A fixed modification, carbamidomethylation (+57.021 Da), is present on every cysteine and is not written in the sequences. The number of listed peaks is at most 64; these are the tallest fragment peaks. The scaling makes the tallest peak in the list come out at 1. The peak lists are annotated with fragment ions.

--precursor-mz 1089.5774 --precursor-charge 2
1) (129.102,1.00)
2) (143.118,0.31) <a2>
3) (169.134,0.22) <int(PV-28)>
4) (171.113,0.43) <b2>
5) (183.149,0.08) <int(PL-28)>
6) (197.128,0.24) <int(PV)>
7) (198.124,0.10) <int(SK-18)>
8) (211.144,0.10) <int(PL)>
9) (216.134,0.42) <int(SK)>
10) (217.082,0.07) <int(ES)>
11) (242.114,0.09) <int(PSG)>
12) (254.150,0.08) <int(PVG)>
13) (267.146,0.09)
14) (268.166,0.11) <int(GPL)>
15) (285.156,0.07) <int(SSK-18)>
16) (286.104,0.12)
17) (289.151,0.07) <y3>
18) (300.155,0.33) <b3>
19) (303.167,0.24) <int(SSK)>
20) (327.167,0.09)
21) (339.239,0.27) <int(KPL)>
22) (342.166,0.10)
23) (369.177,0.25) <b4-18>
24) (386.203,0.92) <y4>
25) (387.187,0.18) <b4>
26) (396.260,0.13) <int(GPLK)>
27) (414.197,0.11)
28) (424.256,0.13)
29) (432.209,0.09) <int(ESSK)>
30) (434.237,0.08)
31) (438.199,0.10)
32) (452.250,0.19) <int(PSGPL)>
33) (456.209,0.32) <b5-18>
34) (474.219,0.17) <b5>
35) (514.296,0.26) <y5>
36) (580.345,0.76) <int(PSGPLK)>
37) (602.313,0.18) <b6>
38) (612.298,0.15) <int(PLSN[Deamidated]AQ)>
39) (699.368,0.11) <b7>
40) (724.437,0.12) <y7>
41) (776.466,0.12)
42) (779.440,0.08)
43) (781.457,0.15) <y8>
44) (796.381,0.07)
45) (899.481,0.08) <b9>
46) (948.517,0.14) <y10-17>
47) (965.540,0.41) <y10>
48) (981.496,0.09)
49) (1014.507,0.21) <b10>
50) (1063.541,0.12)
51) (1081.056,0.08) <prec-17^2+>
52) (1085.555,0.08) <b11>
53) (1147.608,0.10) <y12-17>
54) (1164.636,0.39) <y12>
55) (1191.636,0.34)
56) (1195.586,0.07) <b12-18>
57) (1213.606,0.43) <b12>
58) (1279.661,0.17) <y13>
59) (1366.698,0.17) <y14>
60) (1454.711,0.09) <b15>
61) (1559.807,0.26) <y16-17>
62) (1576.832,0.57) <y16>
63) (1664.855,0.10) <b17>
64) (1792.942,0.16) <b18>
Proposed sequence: AVESSKPLSN[Deamidated]AQPSGPLKPVGN (0.99)
Mods: deamidation on N10
Theoretical neutral mass: 2177.1328 Da
Precursor error: +3.4 ppm
Bond coverage: 16 of 21
Protein match: Myosin light chain kinase, smooth muscle (MYLK, Q15746)
Protein positions: 1007-1028
Observed mass: 2177.140 Da

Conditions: The analysed material came from Homo sapiens. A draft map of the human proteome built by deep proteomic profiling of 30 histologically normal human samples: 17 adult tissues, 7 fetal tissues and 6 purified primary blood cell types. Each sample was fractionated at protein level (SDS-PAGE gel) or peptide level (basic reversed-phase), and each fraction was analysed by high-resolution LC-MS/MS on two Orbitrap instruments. Fragmentation was carried out by HCD.